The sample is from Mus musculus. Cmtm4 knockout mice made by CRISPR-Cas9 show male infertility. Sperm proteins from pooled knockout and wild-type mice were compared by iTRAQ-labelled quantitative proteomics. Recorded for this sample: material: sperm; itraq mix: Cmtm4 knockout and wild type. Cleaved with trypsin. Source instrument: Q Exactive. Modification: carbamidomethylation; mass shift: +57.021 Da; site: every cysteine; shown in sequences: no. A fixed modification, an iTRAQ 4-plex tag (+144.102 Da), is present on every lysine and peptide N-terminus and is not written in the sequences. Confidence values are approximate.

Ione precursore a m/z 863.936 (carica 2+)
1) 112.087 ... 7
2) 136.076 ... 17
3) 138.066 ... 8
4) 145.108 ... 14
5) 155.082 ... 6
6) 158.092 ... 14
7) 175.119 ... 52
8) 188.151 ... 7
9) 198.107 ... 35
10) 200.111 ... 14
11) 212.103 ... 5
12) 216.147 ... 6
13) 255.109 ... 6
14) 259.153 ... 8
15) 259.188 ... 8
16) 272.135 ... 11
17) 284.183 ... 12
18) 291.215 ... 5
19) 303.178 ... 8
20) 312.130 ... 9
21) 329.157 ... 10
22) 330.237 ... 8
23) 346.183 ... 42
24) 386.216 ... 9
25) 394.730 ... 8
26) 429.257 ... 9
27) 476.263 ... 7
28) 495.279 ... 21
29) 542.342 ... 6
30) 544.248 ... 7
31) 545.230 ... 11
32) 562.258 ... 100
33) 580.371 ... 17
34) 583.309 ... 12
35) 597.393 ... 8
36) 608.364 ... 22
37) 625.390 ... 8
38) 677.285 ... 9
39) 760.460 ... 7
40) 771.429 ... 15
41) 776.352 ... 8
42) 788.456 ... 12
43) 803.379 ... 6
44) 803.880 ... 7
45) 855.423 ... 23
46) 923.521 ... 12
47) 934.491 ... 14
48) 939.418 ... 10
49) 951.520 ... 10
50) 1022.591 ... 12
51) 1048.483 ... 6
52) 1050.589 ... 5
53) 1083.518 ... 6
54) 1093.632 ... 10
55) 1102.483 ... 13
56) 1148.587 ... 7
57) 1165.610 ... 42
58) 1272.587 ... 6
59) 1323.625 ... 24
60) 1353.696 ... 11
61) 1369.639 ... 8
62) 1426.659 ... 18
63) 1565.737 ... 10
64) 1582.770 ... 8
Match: RGPGLYYVDSEGNR (99%)
Chemical formula: C72[13C]3H115N22[15N]O24; Monoisotopic mass: 1725.8556 Da; Matched intensity: 70%; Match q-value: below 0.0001; Source protein: Proteasome subunit beta type-5 (Psmb5, O55234); Location: 166-179; Organism: Mus musculus
Annotation:
ion	m/z
y1	175.119
y3	346.183
y5	562.258
y6	677.285
y7	776.352
y8	939.418
y9	1102.483
y11	1272.587
y12	1369.639
y13	1426.659
b5	625.390
b6	788.456
b7	951.520
b7(2+)	476.263
b8	1050.589
b9	1165.610
b9(2+)	583.309
y1-NH3	158.092
y2-NH3	272.135
y3-NH3	329.157
y5-H2O	544.248
y5-NH3	545.230
b4-NH3	495.279
b5-NH3	608.364
b6-NH3	771.429
b7-NH3	934.491
b9-NH3	1148.587
a2	330.237
a5	597.393
a6	760.460
a7	923.521
a8	1022.591
parent-NH3(2+)	855.423
internal GP	155.082
internal GPG	212.103
imm. R-NH3	112.087
imm. Y	136.076
tag ion	145.108